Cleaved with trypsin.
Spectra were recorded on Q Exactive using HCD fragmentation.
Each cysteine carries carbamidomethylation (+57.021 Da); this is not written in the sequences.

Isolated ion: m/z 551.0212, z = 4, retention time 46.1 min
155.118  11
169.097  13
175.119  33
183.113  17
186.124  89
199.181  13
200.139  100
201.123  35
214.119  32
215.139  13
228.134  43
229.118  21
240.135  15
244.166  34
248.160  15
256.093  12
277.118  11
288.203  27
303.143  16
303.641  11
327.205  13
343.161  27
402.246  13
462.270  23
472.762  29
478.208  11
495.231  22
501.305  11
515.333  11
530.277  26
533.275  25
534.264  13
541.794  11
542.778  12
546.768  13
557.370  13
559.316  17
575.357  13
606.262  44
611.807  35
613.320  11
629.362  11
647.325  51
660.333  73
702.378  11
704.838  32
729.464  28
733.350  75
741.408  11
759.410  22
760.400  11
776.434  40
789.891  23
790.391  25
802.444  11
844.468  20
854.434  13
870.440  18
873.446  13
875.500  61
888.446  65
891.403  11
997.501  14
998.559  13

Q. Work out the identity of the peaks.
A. y1 175.119, y2 288.203, b6-H2O^2+ 303.143, y7^2+ 472.762, b5-NH3 478.208, b5 495.231, y8^2+ 530.277, prec-NH3^4+ 546.768, b6-NH3 606.262, y9^2+ 611.807, y10^2+ 647.325, y11^2+ 704.838, y12^2+ 733.350, y13^2+ 789.891, y13^2+ isotope 790.391, b9-NH3 891.403

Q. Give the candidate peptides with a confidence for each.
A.
1. QASHAQLGDAYDQ[Deamidated]EIRELR [probable]

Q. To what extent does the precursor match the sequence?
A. A theoretical m/z of 551.0200 puts the error at +2.2 ppm.

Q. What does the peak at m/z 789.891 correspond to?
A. The peak at m/z 789.891 is assigned to y13^2+, which represents the last 13 residues (LGDAYDQEIRELR), charge 2+.

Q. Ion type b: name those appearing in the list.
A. b5.

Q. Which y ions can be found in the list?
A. y1, y2, y7, y8, y9, y10, y11, y12 and y13.